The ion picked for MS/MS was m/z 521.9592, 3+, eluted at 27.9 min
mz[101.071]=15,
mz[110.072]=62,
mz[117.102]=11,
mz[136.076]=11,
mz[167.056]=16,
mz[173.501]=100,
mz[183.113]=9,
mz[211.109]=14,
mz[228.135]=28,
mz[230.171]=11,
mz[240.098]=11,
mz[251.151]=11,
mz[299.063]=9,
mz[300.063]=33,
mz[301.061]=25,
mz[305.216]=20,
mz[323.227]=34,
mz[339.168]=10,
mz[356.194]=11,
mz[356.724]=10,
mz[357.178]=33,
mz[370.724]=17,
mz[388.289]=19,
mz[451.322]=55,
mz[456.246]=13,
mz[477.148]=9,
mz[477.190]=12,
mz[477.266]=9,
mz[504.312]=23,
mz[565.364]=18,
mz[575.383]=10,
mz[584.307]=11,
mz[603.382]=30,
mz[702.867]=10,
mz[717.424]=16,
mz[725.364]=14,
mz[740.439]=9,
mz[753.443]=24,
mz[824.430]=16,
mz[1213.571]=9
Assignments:
| m/z | ion |
|---|---|
| 451.32 | y1 |
| 357.18 | b3 |
| 228.14 | b2 |
| 753.44 | y4 |
| 305.22 | intact tag |
| 565.36 | y2 |
| 101.07 | Imm-Q |
| 211.11 | b2-NH3 |
| 456.25 | b4 |
| 584.31 | b5 |
| 356.19 | int. VQQ |
| 339.17 | b3-H2O |
Top candidate: VQEVQQVSTNK(+304.21)
Estimated confidence: near certain
Mods: a TMTpro tag on K11 | Elemental formula: C60[13C]7H115N17[15N]2O23 | Calculated monoisotopic mass: 1562.8589 Da | Mass error: -2.0 ppm | Matched intensity: 31% | Cleavages seen: 7 of 10 | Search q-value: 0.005 | Precursor neutral mass: 1562.856 Da

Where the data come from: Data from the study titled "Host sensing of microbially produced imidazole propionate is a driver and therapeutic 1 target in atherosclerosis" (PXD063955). The sample was obtained from Mus musculus. Enzyme: trypsin. Spectra from Orbitrap Fusion, fragmentation method HCD.